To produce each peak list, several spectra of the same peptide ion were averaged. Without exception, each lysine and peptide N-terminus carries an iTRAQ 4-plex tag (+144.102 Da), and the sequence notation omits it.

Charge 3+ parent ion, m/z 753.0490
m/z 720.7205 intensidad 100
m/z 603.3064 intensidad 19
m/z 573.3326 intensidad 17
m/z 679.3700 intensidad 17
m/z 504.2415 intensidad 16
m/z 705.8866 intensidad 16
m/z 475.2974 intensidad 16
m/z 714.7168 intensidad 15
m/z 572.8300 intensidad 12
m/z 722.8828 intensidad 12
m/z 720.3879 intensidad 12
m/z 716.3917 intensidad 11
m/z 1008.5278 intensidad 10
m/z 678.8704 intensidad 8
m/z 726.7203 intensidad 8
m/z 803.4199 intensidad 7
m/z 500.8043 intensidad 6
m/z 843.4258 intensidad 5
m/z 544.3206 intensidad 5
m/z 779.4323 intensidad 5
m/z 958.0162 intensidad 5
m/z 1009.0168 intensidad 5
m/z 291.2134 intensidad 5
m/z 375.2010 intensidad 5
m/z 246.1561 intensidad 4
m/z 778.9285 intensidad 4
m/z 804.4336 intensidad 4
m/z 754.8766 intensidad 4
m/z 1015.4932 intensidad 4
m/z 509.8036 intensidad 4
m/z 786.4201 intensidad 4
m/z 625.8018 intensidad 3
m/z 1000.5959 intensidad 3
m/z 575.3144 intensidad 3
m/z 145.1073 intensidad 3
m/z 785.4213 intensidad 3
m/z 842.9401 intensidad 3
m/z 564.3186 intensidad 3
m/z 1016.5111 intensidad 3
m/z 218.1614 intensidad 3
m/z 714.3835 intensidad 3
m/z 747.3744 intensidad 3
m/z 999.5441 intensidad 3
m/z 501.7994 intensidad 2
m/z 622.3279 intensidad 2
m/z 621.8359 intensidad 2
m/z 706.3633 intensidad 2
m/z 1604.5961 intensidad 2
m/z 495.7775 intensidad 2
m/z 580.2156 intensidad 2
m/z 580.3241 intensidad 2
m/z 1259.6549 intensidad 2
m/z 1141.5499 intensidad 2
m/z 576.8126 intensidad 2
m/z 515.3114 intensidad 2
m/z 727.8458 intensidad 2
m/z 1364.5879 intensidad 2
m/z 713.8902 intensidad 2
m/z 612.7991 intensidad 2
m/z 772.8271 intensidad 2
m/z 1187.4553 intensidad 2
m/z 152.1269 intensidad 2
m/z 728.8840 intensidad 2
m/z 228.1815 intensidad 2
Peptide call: TEEVLSPDGSPSKS(+79.97)PSK (0.70); else TEEVLSPDGS(+79.97)PSKSPSK (0.25)
The site of the modification is ambiguous.
Taxon: Mus musculus
Annotated peaks for the leading candidate: 291.21 y_1; 475.30 y_3; 727.85 y_11^2+; 246.16 b_1; 375.20 b_2; 504.24 b_3; 603.31 b_4; 716.39 b_5; 803.42 b_6; 1015.49 b_8; 544.32 y_4-H3PO4; 1000.60 y_7-H3PO4; 500.80 y_7-H3PO4^2+; 572.83 y_9-H3PO4^2+; 612.80 y_9-H2O^2+; 1259.65 y_10-H3PO4; 678.87 y_11-H3PO4^2+; 778.93 y_13-H3PO4^2+; 785.42 b_6-H2O; 1141.55 b_10-H2O; 842.94 b_14-H3PO4^2+; 218.16 a_1; 575.31 a_4; 720.39 prec-H3PO4^3+; 747.37 prec-NH3^3+; 145.11 tag ion; 573.33 y_9-H3PO4^2+ 13C; 779.43 y_13-H3PO4^2+ 13C; 804.43 b_6 13C; 1016.51 b_8 13C

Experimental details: Organism of origin: Mus musculus. Method used for fragmentation: HCD.